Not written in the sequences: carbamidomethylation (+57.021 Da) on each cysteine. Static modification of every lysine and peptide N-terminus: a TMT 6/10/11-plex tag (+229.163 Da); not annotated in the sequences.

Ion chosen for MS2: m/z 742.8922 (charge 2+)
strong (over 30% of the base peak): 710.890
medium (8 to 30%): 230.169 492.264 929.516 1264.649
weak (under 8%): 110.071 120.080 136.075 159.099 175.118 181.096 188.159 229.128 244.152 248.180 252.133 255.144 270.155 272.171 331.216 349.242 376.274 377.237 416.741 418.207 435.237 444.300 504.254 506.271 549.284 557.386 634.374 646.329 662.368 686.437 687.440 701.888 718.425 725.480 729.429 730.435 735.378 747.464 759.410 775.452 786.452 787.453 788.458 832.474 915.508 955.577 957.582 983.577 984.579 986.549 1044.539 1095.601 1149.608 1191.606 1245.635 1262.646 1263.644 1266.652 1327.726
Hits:
- FDGILGM(ox)AYPR - 99%
PTMs: oxidation on M7; Elemental formula: C65[13C]4H106N15[15N]O18S; Precursor mass error: +0.1 ppm; Bonds covered: 10 of 10; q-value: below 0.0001; Measured neutral mass: 1483.770 Da
Ion assignments: 120.080 Imm-F, 136.075 Imm-Y, 175.118 y1, 230.169 tag ion, 255.144 y2-NH3, 272.171 y2, 349.242 a1, 377.237 b1, 418.207 y3-NH3, 435.237 y3, 492.264 b2, 506.271 y4, 549.284 b3, 634.374 a4, 646.329 y6-CH4SO, 662.368 b4, 710.890 prec-CH4SO++, 759.410 y7-CH4SO, 775.452 b5, 832.474 b6, 915.508 b7-CH4SO, 929.516 y9-CH4SO, 986.549 b8-CH4SO, 1044.539 y10-CH4SO, 1149.608 b9-CH4SO
Likely interfering peptide: TLLGDGPVVADPTAPNVK, charge 3, m/z 741.43; its peaks: 376.274 y1, 444.300 b2, 557.386 b3, 686.437 y4, 729.429 b5, 786.452 b6, 955.577 y7

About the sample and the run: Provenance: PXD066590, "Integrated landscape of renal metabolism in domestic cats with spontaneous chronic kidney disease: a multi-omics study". The specimen is from Felis catus. The sample: material: kidney cortex. The digest was prepared with trypsin. Spectra were acquired on Orbitrap Fusion Lumos.